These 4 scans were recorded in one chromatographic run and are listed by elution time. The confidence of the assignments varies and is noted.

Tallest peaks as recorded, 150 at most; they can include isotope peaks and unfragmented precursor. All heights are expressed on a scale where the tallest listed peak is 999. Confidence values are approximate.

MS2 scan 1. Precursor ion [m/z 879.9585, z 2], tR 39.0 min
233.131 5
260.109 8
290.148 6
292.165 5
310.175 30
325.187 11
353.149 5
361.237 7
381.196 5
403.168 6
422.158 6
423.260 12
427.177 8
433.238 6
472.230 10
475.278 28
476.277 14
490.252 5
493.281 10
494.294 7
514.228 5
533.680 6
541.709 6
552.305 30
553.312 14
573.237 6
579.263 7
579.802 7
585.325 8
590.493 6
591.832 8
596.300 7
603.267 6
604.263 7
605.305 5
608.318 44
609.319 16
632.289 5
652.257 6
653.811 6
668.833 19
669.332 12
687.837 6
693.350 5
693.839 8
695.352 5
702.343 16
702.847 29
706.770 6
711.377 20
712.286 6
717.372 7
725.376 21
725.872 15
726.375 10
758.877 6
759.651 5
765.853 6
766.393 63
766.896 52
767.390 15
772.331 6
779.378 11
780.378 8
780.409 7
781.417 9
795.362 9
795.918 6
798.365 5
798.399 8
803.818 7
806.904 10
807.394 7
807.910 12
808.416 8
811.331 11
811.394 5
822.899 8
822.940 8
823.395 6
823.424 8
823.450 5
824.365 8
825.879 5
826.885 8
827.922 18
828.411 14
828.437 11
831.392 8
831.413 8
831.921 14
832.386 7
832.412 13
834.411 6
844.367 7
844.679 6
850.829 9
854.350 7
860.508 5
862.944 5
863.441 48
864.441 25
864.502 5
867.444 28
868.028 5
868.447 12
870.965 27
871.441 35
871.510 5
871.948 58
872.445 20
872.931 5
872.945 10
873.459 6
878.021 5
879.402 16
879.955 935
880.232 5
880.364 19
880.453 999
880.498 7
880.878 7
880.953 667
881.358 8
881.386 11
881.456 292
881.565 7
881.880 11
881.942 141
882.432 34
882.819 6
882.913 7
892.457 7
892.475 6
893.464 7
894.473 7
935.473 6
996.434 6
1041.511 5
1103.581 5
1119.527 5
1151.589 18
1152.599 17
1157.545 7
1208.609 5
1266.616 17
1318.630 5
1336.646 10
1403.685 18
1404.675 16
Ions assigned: no assignments
Proposed peptides: none found

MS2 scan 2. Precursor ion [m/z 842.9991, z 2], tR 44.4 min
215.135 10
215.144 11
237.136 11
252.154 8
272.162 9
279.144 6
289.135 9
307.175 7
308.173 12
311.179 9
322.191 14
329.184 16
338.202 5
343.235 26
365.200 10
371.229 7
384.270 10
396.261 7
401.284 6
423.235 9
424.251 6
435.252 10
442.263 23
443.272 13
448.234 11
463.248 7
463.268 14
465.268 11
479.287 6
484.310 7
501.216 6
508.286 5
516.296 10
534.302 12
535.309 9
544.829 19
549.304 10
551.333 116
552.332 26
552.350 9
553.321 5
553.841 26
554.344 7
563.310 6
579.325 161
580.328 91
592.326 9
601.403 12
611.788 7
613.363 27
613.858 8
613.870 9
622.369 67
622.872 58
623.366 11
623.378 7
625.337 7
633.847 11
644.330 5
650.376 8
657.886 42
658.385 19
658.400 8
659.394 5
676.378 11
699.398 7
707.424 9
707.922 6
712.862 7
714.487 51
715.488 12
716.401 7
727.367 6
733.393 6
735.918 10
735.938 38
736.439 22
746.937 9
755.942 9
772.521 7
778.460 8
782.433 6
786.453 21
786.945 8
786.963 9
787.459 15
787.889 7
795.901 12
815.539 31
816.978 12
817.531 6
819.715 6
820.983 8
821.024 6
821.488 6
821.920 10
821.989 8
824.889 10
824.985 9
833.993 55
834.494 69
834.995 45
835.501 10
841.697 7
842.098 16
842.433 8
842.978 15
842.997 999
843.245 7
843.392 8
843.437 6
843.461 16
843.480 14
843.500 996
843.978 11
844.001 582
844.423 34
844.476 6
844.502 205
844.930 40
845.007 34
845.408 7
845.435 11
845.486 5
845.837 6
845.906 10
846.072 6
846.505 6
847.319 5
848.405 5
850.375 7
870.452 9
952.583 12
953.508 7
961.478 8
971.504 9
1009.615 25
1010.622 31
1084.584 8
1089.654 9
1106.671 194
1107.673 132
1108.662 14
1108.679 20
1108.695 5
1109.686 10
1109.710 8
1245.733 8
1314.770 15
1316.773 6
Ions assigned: no assignments
Proposed peptides: no peptide assigned

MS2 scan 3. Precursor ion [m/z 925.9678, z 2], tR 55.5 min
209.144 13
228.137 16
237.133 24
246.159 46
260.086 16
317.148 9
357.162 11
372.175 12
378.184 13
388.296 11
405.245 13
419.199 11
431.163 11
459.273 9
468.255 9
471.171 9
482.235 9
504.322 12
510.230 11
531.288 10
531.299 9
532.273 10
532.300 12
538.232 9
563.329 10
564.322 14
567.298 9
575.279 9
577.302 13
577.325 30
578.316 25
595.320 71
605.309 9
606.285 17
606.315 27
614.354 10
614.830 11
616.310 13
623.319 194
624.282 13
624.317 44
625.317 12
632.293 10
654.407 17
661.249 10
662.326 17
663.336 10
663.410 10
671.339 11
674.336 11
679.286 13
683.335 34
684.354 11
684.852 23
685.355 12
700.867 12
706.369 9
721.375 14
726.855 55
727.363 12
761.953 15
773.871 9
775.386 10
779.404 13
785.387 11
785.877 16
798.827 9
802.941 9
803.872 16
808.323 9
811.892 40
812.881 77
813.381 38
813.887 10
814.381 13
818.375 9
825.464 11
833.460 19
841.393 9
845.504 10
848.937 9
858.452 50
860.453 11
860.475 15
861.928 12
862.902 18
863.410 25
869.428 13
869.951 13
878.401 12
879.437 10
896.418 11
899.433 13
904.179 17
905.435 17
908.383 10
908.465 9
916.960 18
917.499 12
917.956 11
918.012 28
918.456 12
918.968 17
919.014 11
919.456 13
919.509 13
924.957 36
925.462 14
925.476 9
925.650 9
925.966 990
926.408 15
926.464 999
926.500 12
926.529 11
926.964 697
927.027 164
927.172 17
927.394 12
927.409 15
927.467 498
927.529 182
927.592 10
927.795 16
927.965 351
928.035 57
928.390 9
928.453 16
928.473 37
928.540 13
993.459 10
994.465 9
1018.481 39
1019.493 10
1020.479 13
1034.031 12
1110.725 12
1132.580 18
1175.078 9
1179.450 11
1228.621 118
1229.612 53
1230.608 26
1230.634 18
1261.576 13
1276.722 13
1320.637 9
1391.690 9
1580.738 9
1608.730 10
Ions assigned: y2 246.159 | internal C(cam)PV 357.162 | y5 531.288 | internal PIC(cam)PV 567.298 | a6 595.320 | b6-18 605.309 | b6 623.319 | b6 iso1 624.317 | b6 iso2 625.317 | y6 662.326 | y13^2+ 726.855 | y13^2+ iso1 727.363 | y15-18^2+ 803.872 | y15^2+ 812.881 | y15^2+ iso1 813.381 | y15^2+ iso2 813.887 | b8 833.460 | y8 858.452 | y16^2+ 869.428 | precursor-18^2+ 916.960 | precursor^2+ 925.966 | precursor^2+ iso1 926.464 | precursor^2+ iso2 926.964 | y9 1018.481 | y9 iso1 1019.493 | y11 1228.621 | b12 1320.637
Proposed peptides: {"ILGDAH(ox)PIC(cam)PVMLGDAR": "60%"}

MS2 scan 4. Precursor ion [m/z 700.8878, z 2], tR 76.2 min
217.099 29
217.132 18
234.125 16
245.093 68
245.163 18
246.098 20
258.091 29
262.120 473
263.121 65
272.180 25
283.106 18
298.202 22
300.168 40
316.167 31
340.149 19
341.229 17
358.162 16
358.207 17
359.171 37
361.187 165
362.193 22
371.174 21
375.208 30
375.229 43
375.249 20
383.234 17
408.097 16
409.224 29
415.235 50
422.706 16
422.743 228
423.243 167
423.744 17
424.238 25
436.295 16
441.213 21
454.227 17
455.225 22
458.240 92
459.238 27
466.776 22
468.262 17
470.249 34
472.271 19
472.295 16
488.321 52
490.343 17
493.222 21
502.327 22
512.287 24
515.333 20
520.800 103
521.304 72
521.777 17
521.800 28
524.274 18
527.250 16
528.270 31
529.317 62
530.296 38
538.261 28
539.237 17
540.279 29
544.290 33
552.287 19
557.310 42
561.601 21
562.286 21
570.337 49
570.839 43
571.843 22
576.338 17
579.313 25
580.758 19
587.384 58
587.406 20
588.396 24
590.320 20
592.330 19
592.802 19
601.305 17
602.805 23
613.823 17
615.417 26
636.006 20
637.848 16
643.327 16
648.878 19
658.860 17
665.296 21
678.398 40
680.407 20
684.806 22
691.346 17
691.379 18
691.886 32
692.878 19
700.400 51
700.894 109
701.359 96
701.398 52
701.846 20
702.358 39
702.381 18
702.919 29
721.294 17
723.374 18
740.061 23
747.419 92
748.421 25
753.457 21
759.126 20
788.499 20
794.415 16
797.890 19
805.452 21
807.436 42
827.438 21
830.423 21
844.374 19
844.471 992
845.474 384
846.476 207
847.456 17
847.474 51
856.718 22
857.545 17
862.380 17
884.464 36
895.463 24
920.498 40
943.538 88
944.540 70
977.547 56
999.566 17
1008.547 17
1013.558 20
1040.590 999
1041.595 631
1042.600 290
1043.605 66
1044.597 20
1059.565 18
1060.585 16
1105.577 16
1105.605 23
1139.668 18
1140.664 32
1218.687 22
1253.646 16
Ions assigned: a2 234.125 | b2-17 245.093 | b2-17 iso1 246.098 | internal PC(cam) 258.091 | b2 262.120 | b2 iso1 263.121 | y3-17 358.207 | b3 361.187 | b3 iso1 362.193 | y3 375.229 | y7^2+ 422.743 | y7^2+ iso1 423.243 | y7^2+ iso2 423.744 | b4-17 441.213 | b4 458.240 | y8^2+ 472.271 | y4 488.321 | y9-17^2+ 512.287 | y9^2+ 520.800 | y9^2+ iso1 521.304 | y9^2+ iso2 521.800 | a5 529.317 | b5-17 540.279 | b5 557.310 | y10^2+ 570.337 | y10^2+ iso1 570.839 | y5 587.384 | precursor-18^2+ 691.886 | precursor^2+ 700.894 | precursor^2+ iso1 701.398 | y6 747.419 | y6 iso1 748.421 | y7-17 827.438 | y7 844.471 | y7 iso1 845.474 | y7 iso2 846.476 | y7 iso3 847.474 | b8-18 895.463 | y8 943.538 | y8 iso1 944.540 | b9-18 1008.547 | y9 1040.590 | y9 iso1 1041.595 | y9 iso2 1042.600 | y9 iso3 1043.605 | y10 1139.668
Proposed peptides: {"FNVPVPC(cam)VISVR(me)": "85%"}
Intensity explained: 72%
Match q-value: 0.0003
Order not fixed by the main ion series: F1-N2, S10-R12

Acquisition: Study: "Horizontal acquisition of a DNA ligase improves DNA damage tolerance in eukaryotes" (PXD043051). Sample: Adineta vaga. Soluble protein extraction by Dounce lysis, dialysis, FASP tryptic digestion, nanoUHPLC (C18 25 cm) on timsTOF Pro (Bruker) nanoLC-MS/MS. Conditions of this sample: material: whole animal soluble protein extract. For digestion, trypsin was used. Which instrument? timsTOF Pro.